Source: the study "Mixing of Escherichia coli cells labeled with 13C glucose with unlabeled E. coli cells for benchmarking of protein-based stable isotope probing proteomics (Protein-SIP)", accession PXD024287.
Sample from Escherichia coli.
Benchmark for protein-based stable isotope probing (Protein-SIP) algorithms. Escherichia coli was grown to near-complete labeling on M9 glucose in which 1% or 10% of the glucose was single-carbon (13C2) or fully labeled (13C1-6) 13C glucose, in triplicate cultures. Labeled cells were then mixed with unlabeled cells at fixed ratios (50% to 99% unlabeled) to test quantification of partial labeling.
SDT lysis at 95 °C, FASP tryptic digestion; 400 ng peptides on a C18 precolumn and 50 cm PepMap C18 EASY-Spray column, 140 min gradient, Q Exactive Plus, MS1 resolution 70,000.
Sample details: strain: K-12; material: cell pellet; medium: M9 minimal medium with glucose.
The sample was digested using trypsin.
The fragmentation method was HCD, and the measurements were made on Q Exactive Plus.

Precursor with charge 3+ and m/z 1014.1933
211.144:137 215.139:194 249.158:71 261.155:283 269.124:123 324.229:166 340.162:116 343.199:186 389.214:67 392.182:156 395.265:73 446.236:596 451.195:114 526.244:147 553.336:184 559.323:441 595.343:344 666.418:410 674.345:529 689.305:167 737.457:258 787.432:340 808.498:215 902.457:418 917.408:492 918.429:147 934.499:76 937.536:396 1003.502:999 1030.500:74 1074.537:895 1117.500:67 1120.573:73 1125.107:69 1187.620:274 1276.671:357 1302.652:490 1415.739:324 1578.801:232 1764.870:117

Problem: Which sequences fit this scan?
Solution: TLQPLLAAEPGNAWYLDLATDIDLGQNK
Confidence in the match: very strong

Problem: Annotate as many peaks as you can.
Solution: int(PL) = 211.14 | b2 = 215.14 | y2 = 261.16 | int(PGN) = 269.12 | int(PLL) = 324.23 | int(PGNA) = 340.16 | b3 = 343.20 | y3 = 389.21 | int(YLD) = 392.18 | int(PLLA) = 395.27 | y4 = 446.24 | int(PGNAW) = 526.24 | b5 = 553.34 | y5 = 559.32 | int(PLLAAE) = 595.34 | b6 = 666.42 | y6 = 674.35 | int(PGNAWY) = 689.31 | b7 = 737.46 | y7 = 787.43 | b8 = 808.50 | y8 = 902.46 | b9 = 937.54 | y9 = 1003.50 | y10 = 1074.54 | y11 = 1187.62 | b13 = 1276.67 | y12 = 1302.65 | y13 = 1415.74 | y14 = 1578.80 | y15 = 1764.87

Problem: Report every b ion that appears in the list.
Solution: b2, b3, b5, b6, b7, b8, b9 and b13.

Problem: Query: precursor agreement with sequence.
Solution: Computed m/z 1014.1924, giving +0.9 ppm error.

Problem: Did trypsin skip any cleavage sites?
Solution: Count: 0.